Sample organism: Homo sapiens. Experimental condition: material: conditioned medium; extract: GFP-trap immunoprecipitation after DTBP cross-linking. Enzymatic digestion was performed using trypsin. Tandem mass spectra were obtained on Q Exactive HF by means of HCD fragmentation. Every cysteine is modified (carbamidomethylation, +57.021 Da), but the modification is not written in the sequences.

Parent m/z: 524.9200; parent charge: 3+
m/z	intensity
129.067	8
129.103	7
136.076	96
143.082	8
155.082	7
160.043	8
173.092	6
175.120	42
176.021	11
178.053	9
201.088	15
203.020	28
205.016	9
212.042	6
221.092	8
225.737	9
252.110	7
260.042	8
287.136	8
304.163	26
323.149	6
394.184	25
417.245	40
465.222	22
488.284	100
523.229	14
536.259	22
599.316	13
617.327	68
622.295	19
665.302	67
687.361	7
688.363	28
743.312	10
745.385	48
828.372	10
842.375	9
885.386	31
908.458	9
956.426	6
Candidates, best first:
  (carb)-VGGHAAEYGAEALER: 90%
Mods: carbamylation on the N-terminus
Theoretical neutral mass: 1571.7328 Da
Intensity explained: 82%
Bonds covered: 12 of 14
Source protein: Hemoglobin subunit alpha (HBA, P01966)
Location: 18-32
Neutral mass: 1571.738 Da
Peak annotations:
175.12  y1
304.16  y2
417.25  y3
488.28  y4
617.33  y5
688.36  y6
745.39  y7
908.46  y8
143.08  b1
394.18  b4
465.22  b5
536.26  b6
665.30  b7
828.37  b8
885.39  b9
956.43  b10
287.14  y2-NH3
599.32  y5-H2O
129.07  GA internal
173.09  AE-CO internal
201.09  AE internal
221.09  YG internal
252.11  GGH internal
323.15  GGHA internal
136.08  immonium Y